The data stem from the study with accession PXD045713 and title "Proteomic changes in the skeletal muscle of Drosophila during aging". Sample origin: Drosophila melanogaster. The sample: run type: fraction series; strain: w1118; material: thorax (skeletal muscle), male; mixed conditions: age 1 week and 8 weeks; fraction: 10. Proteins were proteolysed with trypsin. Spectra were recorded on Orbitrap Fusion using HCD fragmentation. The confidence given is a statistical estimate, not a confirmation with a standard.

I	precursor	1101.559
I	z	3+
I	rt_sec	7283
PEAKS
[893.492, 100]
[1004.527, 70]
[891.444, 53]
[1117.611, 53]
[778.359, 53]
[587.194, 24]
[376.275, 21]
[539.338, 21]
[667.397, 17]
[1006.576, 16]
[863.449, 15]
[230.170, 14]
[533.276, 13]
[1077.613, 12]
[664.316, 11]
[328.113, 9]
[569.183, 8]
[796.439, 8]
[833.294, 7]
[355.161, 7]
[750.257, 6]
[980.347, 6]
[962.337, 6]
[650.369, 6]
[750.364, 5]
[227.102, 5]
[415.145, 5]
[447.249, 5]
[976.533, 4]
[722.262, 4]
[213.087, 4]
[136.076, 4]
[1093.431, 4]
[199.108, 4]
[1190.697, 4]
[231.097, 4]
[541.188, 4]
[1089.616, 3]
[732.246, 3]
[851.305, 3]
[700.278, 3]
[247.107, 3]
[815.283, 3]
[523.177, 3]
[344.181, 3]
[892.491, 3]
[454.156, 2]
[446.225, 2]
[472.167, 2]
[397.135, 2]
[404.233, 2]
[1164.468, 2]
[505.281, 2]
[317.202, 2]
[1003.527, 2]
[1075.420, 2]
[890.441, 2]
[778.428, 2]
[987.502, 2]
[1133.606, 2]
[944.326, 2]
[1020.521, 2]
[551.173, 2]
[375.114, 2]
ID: (tmt)-SSEMNILLP(ox)DDSGDYTELALPEQYK(tmt)
ID confidence: fairly confident
Modifications: a TMT 6/10/11-plex tag on the N-terminus, oxidation on P9 and a TMT 6/10/11-plex tag on K25; Elemental formula: C139[13C]8H230N30[15N]2O51S; Backbone bonds with an ion: 16 of 24; Protein: Adenylyl cyclase-associated protein (capt, Q9VPX6); Protein's organism: Drosophila melanogaster
Peak annotations:
136.076	Imm-Y
199.108	int PE-CO
213.087	int TE-H2O
227.102	int PE
230.170	intact tag
231.097	int TE
317.202	b1
344.181	int TEL
355.161	int PEQ
375.114	int DDSG
376.275	y1
404.233	b2
447.249	y5++
505.281	a3
533.276	b3
539.338	y2
650.369	y3-NH3
664.316	b4
667.397	y3
750.364	a5
778.359	b5
778.428	y4-H2O
796.439	y4
863.449	a6
891.444	b6
893.492	y5
976.533	a7
987.502	b7-NH3
1004.527	b7
1006.576	y6
1077.613	y7
1089.616	a8
1117.611	b8
1190.697	y8